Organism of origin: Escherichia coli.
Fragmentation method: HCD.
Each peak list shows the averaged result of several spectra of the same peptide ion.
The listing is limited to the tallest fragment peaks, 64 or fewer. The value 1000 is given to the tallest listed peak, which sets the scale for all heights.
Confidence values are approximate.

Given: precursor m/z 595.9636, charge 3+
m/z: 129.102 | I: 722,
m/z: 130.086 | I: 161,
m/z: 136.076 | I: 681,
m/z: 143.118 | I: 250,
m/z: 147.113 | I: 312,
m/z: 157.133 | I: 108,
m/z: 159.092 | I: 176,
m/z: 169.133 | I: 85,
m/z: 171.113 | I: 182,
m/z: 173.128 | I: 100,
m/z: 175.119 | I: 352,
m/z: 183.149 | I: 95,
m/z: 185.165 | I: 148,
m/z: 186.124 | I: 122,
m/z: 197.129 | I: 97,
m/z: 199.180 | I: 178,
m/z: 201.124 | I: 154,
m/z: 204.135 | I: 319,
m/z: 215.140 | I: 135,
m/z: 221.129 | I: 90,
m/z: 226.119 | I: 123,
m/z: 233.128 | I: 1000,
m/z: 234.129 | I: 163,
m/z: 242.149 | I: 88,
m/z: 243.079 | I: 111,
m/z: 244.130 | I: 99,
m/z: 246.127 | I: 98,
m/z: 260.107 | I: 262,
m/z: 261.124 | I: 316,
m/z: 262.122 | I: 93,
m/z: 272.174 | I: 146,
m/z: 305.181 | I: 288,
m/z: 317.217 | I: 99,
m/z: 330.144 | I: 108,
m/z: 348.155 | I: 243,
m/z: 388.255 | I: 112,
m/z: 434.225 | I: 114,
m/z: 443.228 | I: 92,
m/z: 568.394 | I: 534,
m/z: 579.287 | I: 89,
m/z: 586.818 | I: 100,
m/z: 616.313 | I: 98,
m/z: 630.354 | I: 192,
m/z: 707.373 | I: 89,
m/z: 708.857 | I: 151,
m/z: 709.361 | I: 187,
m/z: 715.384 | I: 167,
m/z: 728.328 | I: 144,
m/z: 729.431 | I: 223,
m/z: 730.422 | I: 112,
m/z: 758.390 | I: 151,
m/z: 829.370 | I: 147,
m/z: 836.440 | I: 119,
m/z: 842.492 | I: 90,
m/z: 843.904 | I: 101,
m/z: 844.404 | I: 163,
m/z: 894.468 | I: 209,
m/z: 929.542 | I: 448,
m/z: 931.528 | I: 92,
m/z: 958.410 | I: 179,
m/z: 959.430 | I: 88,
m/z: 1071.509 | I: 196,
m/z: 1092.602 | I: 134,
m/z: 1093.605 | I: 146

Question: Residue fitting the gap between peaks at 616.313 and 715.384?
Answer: Observed difference: 99.071. Matching residue: valine (V). Residue mass: 99.068.

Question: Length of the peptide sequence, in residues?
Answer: Its length is 15 residues.

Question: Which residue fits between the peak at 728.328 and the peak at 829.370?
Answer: Gap 101.042: threonine (T), residue mass 101.048.

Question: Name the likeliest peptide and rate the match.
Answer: VC(cam)LDKVIETMYETGK
Certainty: 0.99

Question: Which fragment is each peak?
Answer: y1-H2O 129.10, y1-NH3 130.09, immonium Y 136.08, y1 147.11, y2-H2O 186.12, y2 204.14, b2 260.11, y3 305.18, y4 434.23, y5-H2O 579.29, b5 616.31, b6 715.38, y6 728.33, y7 829.37, y14^2 843.90, y14^2 iso1 844.40, y8 958.41, y9 1071.51

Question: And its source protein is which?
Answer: L-serine dehydratase 2 (sdaB, P30744), residues 419 to 433.

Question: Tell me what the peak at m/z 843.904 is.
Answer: mz=843.904; ion=y14^2; description=the last 14 residues (CLDKVIETMYETGK), charge 2+

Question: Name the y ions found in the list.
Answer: y1, y2, y3, y4, y6, y7, y8, y9 and y14.

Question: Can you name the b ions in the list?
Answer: b2, b5 and b6.